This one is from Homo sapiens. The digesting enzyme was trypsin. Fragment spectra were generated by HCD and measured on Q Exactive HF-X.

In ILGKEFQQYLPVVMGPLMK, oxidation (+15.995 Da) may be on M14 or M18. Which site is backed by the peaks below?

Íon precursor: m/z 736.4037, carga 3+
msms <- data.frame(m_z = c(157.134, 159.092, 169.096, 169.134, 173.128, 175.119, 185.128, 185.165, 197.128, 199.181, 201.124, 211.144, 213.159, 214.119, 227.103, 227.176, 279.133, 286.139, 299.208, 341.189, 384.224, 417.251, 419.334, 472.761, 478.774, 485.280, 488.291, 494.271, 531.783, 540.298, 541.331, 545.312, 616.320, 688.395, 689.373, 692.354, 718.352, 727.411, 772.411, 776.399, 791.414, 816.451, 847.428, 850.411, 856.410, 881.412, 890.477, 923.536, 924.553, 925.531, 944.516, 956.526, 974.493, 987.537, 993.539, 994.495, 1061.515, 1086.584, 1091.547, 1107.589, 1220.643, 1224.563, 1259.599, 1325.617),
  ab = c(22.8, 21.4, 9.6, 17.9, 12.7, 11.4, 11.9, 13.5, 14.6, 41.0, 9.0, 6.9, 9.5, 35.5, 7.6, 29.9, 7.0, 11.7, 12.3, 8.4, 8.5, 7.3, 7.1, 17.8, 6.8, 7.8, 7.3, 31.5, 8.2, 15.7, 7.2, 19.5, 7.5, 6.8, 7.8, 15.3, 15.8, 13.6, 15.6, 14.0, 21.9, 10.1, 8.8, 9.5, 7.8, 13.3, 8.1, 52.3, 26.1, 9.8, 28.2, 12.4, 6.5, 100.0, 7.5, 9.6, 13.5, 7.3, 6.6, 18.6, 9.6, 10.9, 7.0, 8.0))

It is M14, and not M18, that fits y4+ at 488.291 and y5+ at 545.312. M14 is the site: ILGKEFQQYLPVVM(+15.99)GPLMK.

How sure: 0.99
Peak annotations: 488.291 -> y4+; 545.312 -> y5+; 692.354 -> y6+; 791.414 -> y7+; 890.477 -> y8+; 987.537 -> y9+; 494.271 -> y9++; 227.176 -> b2+; 541.331 -> b5+; 688.395 -> b6+; 816.451 -> b7+; 944.516 -> b8+; 472.761 -> b8++; 1107.589 -> b9+; 727.411 -> y7-CH4SO+; 923.536 -> y9-CH4SO+; 956.526 -> b17-H2O++; 199.181 -> a2+; 299.208 -> int(LGK)